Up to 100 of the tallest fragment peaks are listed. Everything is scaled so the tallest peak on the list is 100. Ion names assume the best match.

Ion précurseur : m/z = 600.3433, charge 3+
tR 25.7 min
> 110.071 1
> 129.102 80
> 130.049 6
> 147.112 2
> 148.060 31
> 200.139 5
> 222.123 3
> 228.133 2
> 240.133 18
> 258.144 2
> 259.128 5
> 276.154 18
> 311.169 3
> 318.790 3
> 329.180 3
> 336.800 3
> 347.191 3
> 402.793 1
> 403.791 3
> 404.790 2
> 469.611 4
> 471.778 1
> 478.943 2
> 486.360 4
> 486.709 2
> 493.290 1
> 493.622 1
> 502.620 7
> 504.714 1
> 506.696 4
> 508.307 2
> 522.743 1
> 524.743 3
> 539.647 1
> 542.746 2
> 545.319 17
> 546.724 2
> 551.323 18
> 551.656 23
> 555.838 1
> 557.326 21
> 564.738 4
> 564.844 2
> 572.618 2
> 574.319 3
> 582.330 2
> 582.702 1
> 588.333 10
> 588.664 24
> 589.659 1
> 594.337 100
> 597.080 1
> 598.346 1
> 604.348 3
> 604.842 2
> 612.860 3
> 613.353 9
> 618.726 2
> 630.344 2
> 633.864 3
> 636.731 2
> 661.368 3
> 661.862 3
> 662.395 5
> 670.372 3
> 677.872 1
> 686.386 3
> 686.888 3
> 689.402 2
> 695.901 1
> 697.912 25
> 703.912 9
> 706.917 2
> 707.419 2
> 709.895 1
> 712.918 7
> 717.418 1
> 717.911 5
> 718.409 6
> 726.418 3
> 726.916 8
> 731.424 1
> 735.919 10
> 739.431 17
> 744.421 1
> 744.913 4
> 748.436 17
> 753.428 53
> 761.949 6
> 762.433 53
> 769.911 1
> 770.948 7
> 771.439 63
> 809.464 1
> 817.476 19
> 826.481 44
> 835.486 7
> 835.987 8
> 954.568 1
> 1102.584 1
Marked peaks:
ion	m/z
precursor-18^3	594.34
y13^2	771.44
b13^2	762.43
b13-18^2	753.43
b14^2	826.48
y1	148.06
y14^3	557.33
b14-18^2	817.48
b2-18	240.13
y2	276.15
y12^2	735.92
b10^2	613.35
b12^2	726.92
y14^2 13C	835.99
y14^2	835.49
b12-18^2 13C	718.41
y1-18	130.05
b12-18^2	717.91
internal-KA	200.14
y2-17	259.13
y11^2 13C	686.89
y5	574.32
b11-17^2	661.86
y11^2	686.39
b3	329.18
y3	347.19
b11^2	670.37
b3-18	311.17
b11-18^2	661.37
b10-18^2	604.35
b10-17^2	604.84
b2	258.14
internal-NL	228.13
b9^2	555.84
b8	954.57
y11-17^2	677.87
y9	1102.58
ID: EKAVLRKERDNLAKE (confidence 99%)
Theoretical neutral mass: 1798.0061 Da; Mass error: +1.1 ppm; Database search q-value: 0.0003; Order not fixed by the main ion series: L5-R6, K7-E8

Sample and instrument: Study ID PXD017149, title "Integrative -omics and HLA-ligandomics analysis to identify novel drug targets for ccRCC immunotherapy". Origin (species): Homo sapiens. HLA ligandomics of clear cell renal cell carcinoma tumors, paired non-tumor kidney tissue and benign tissues was used to find tumor-exclusive HLA-presented peptides. These were intersected with ccRCC-enriched pathway genes from transcriptomics to propose immunotherapy targets. The peptides were measured without protease digestion. Instrument: LTQ Orbitrap (fragmentation by HCD).